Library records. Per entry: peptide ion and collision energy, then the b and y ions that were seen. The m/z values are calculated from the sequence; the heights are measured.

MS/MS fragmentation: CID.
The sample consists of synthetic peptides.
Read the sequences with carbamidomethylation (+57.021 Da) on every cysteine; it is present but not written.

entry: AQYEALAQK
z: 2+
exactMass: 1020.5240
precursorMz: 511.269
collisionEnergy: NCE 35
ions:
- [875.426, 13, "b8"]
- [822.436, 95, "y7"]
- [747.367, 3, "b7"]
- [676.330, 6, "b6"]
- [659.372, 9, "y6"]
- [530.330, 3, "y5"]
- [492.209, 11, "b4"]
- [459.293, 1, "y4"]
- [411.721, 100, "y7++"]
- [330.190, 3, "y6++"]
- [275.171, 2, "y2"]
- [200.103, 36, "b2"]
- [147.113, 4, "y1"]

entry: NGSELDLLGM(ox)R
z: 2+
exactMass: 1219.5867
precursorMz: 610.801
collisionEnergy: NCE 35
ions:
- [1049.530, 11, "y9"]
- [1046.482, 8, "b10"]
- [962.498, 40, "y8"]
- [899.447, 5, "b9"]
- [842.425, 49, "b8"]
- [833.455, 46, "y7"]
- [729.341, 22, "b7"]
- [720.371, 68, "y6"]
- [616.257, 2, "b6"]
- [605.344, 16, "y5"]
- [553.779, 8, "y10++"]
- [525.268, 6, "y9++"]
- [501.230, 16, "b5"]
- [492.260, 51, "y4"]
- [481.752, 3, "y8++"]
- [388.146, 10, "b4"]
- [379.176, 100, "y3"]
- [322.154, 8, "y2"]
- [259.104, 5, "b3"]

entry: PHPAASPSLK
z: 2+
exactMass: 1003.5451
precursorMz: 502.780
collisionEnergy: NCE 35
ions:
- [770.441, 100, "y8"]
- [673.388, 1, "y7"]
- [474.246, 2, "b5"]
- [454.253, 5, "y9++"]
- [385.724, 2, "y8++"]
- [235.119, 52, "b2"]

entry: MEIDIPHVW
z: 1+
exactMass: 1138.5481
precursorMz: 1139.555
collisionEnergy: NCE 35
ions:
- [1008.515, 1, "y8"]
- [935.466, 100, "b8"]
- [879.472, 6, "y7"]
- [836.397, 19, "b7"]
- [766.388, 4, "y6"]
- [699.338, 1, "b6"]
- [651.361, 11, "y5"]
- [602.285, 3, "b5"]
- [538.277, 82, "y4"]
- [489.201, 3, "b4"]
- [441.224, 4, "y3"]

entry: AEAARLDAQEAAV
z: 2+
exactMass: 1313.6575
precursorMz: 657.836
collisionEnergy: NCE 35
ions:
- [1126.549, 11, "b11"]
- [1055.512, 6, "b10"]
- [926.469, 12, "b9"]
- [798.410, 6, "b8"]
- [727.373, 4, "b7"]
- [622.318, 2, "y12++"]
- [612.346, 6, "b6"]
- [599.297, 100, "b12++"]
- [588.299, 2, "y6"]
- [563.778, 86, "b11++"]
- [557.796, 2, "y11++"]
- [528.259, 14, "b10++"]
- [522.278, 2, "y10++"]
- [517.262, 3, "y5"]
- [499.262, 6, "b5"]
- [486.759, 1, "y9++"]
- [463.738, 3, "b9++"]
- [399.709, 1, "b8++"]
- [389.203, 3, "y4"]
- [343.161, 1, "b4"]
- [272.124, 2, "b3"]

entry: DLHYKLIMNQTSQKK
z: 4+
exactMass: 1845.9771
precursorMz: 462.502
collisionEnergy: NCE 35
ions:
- [833.448, 2, "y7"]
- [770.420, 2, "b6"]
- [741.411, 2, "y12++"]
- [719.405, 2, "y6"]
- [679.350, 2, "b11++"]
- [659.879, 3, "y11++"]
- [657.336, 9, "b5"]
- [628.826, 9, "b10++"]
- [595.832, 11, "y10++"]
- [591.346, 12, "y5"]
- [577.991, 4, "y14+++"]
- [567.631, 5, "b14+++"]
- [564.797, 7, "b9++"]
- [540.296, 100, "y13+++"]
- [539.290, 29, "y9++"]
- [529.241, 10, "b4"]
- [524.933, 3, "b13+++"]
- [507.776, 6, "b8++"]
- [494.610, 21, "y12+++"]
- [490.298, 19, "y4"]
- [482.748, 29, "y8++"]
- [442.255, 17, "b7++"]
- [440.255, 5, "y11+++"]
- [419.553, 4, "b10+++"]
- [417.227, 21, "y7++"]
- [403.266, 4, "y3"]
- [397.557, 8, "y10+++"]
- [385.713, 9, "b6++"]
- [376.867, 10, "b9+++"]
- [366.177, 9, "b3"]
- [360.206, 3, "y6++"]
- [329.171, 4, "b5++"]
- [296.177, 2, "y5++"]
- [275.208, 4, "y2"]
- [257.478, 2, "b6+++"]
- [245.653, 3, "y4++"]
- [240.473, 2, "y6+++"]
- [229.118, 4, "b2"]
- [202.137, 2, "y3++"]
- [183.592, 3, "b3++"]
- [147.113, 3, "y1"]

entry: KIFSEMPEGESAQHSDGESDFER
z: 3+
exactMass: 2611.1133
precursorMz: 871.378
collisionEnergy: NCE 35
ions:
- [1464.599, 3, "y13"]
- [1434.657, 7, "b13"]
- [1377.567, 2, "y12"]
- [1306.598, 6, "b12"]
- [1242.516, 33, "y22++"]
- [1235.561, 3, "b11"]
- [1219.508, 5, "b22++"]
- [1185.974, 83, "y21++"]
- [1178.471, 31, "y10"]
- [1154.987, 2, "b21++"]
- [1148.529, 6, "b10"]
- [1112.440, 32, "y20++"]
- [1081.453, 13, "b20++"]
- [1068.924, 4, "y19++"]
- [1041.412, 29, "y9"]
- [1023.939, 2, "b19++"]
- [1019.487, 3, "b9"]
- [1004.403, 37, "y18++"]
- [980.423, 6, "b18++"]
- [962.465, 8, "b8"]
- [954.380, 12, "y8"]
- [938.883, 100, "y17++"]
- [915.902, 3, "b17++"]
- [887.391, 11, "b16++"]
- [839.353, 35, "y7"]
- [833.423, 5, "b7"]
- [829.878, 11, "b15++"]
- [825.835, 12, "y15++"]
- [797.324, 15, "y14++"]
- [786.362, 18, "b14++"]
- [782.332, 5, "y6"]
- [736.370, 30, "b6"]
- [732.803, 10, "y13++"]
- [717.832, 2, "b13++"]
- [689.287, 7, "y12++"]
- [653.803, 10, "b12++"]
- [653.289, 10, "y5"]
- [618.284, 2, "b11++"]
- [605.329, 8, "b5"]
- [589.739, 10, "y10++"]
- [574.768, 3, "b10++"]
- [566.257, 4, "y4"]
- [521.210, 2, "y9++"]
- [510.247, 2, "b9++"]
- [476.287, 2, "b4"]
- [451.230, 13, "y3"]
- [417.215, 1, "b7++"]
- [389.255, 3, "b3"]
- [304.162, 2, "y2"]
- [303.168, 10, "b5++"]
- [283.632, 1, "y4++"]

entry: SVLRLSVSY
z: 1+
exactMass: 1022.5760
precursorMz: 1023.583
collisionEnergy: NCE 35
ions:
- [936.551, 3, "y8"]
- [842.509, 100, "b8"]
- [837.483, 13, "y7"]
- [755.477, 36, "b7"]
- [724.399, 14, "y6"]
- [656.409, 18, "b6"]
- [569.377, 14, "b5"]
- [568.298, 5, "y5"]
- [456.293, 53, "b4"]
- [455.214, 2, "y4"]
- [368.182, 2, "y3"]
- [300.192, 4, "b3"]

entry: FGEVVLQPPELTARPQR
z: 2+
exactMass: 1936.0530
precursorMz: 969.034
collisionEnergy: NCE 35
ions:
- [1762.949, 11, "b16"]
- [1537.837, 18, "b14"]
- [1504.859, 3, "y13"]
- [1405.791, 8, "y12"]
- [1292.707, 7, "y11"]
- [1164.648, 100, "y10"]
- [1096.567, 3, "b10"]
- [1067.596, 10, "y9"]
- [895.500, 10, "y16++"]
- [870.472, 4, "b8"]
- [866.989, 10, "y15++"]
- [841.500, 34, "y7"]
- [817.949, 1, "b15++"]
- [802.468, 97, "y14++"]
- [773.419, 15, "b7"]
- [752.933, 15, "y13++"]
- [728.416, 7, "y6"]
- [703.399, 13, "y12++"]
- [646.857, 8, "y11++"]
- [645.361, 14, "b6"]
- [627.369, 11, "y5"]
- [582.828, 48, "y10++"]
- [556.331, 3, "y4"]
- [534.301, 3, "y9++"]
- [532.277, 11, "b5"]
- [433.208, 18, "b4"]
- [400.230, 21, "y3"]
- [334.140, 13, "b3"]

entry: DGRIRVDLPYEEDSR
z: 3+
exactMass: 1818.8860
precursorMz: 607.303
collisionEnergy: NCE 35
ions:
- [1008.463, 12, "y8"]
- [895.379, 8, "y7"]
- [823.394, 1, "b14++"]
- [812.437, 5, "b7"]
- [798.326, 2, "y6"]
- [779.878, 100, "b13++"]
- [746.376, 1, "y12++"]
- [722.365, 28, "b12++"]
- [697.410, 1, "b6"]
- [657.844, 4, "b11++"]
- [635.263, 2, "y5"]
- [506.221, 2, "y4"]
- [463.264, 6, "b8++"]
- [448.193, 1, "y7++"]
- [406.722, 32, "b7++"]
- [349.209, 13, "b6++"]
- [299.675, 1, "b5++"]
- [262.151, 36, "y2"]